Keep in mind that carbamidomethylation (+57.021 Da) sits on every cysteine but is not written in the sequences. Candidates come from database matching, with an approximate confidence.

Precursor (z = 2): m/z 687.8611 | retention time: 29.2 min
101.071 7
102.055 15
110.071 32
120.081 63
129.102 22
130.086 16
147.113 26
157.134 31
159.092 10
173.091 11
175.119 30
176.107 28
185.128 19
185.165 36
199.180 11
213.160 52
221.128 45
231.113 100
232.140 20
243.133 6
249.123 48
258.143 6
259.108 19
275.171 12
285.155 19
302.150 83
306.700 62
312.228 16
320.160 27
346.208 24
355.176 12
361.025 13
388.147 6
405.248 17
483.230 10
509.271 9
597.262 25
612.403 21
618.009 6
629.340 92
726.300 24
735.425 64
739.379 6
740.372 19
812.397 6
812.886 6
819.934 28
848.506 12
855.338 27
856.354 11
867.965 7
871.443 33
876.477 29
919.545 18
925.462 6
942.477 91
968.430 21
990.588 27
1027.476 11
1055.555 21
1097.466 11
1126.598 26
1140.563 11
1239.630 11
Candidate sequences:
1. FTAIANQPWAQK, near certain
Modified residues: none; Monoisotopic mass: 1373.7092 Da; Error: -1.1 ppm; Cleavages seen: 8 of 11; Species: Homo sapiens; Observed mass: 1373.708 Da
Annotation:
147.113	y1
275.171	y2
346.208	y3
629.340	y5
871.443	y7
942.477	y8
1055.555	y9
1126.598	y10
249.123	b2
320.160	b3
129.102	y1-H2O
130.086	y1-NH3
258.143	y2-NH3
740.372	y6-NH3
231.113	b2-H2O
302.150	b3-H2O
221.128	a2
157.134	AI-CO internal
173.091	TA internal
185.128	AI internal
355.176	PWA internal
483.230	QPWA internal
101.071	imm(Q)
120.081	imm(F)
159.092	imm(W)

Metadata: The sample was obtained from Homo sapiens. Deep proteome profiling of two hepatocellular carcinoma cell lines, Hep3B and MHCC97H, for the Chinese Human Proteome Project covering chromosomes 1, 8 and 20. Each cell line lysate was digested and separated into 24 fractions, and each was analysed in two technical replicates. Conditions of this sample: run type: fraction series; strain: Hep3B; material: cells; health: hepatocellular carcinoma; method: Q Exactive, data-dependent LC-MS/MS; fraction: fraction 14. The experiment used HCD for fragmentation.